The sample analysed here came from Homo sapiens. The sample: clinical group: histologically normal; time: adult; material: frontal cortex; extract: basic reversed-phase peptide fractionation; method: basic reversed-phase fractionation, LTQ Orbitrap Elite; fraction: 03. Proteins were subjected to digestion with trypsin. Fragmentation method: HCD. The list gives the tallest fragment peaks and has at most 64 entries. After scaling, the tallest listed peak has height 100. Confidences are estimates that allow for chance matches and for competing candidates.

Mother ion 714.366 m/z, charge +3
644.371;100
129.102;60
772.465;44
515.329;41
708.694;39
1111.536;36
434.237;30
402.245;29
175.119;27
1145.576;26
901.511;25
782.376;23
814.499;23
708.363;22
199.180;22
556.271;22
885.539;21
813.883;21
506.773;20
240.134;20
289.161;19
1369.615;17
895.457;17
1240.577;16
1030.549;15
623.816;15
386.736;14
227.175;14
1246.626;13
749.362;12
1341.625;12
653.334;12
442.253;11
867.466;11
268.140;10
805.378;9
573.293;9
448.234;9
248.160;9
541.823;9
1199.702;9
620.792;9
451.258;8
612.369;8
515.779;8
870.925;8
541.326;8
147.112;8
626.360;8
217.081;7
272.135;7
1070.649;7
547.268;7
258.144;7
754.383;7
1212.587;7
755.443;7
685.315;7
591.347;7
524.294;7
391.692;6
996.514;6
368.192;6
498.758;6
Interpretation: (-17.03)-QRKQEELTDEEKEIINR - high
Calculated monoisotopic mass: 2140.0760 Da; Organism: Homo sapiens; Observed mass: 2140.076 Da; Order not shown by the fragments: Q1-R2, K3-Q4
Explained peaks:
* 175.119 = y1
* 199.180 = int II-CO
* 217.081 = int TD
* 227.175 = int II
* 240.134 = int EK-H2O
* 258.144 = int EK
* 268.140 = b2
* 272.135 = y2-NH3
* 289.161 = y2
* 386.736 = y6++
* 391.692 = b6++
* 402.245 = y3
* 442.253 = y7-H2O++
* 448.234 = b7++
* 451.258 = y7++
* 498.758 = b8++
* 506.773 = y8-H2O++
* 515.329 = y4
* 515.779 = y8++
* 524.294 = b4
* 547.268 = b9-H2O++
* 556.271 = b9++
* 573.293 = y9++
* 620.792 = b10++
* 623.816 = y10++
* 626.360 = y5-H2O
* 644.371 = y5
* 653.334 = b5
* 685.315 = b11++
* 708.363 = prec-H2O+++
* 708.694 = prec-NH3+++
* 749.362 = b12++
* 754.383 = a6
* 755.443 = y6-NH3
* 772.465 = y6
* 782.376 = b6
* 813.883 = b13++
* 867.466 = a7
* 895.457 = b7
* 901.511 = y7
* 996.514 = b8
* 1030.549 = y8
* 1111.536 = b9
* 1145.576 = y9
* 1212.587 = a10
* 1240.577 = b10
* 1246.626 = y10
* 1341.625 = a11
* 1369.615 = b11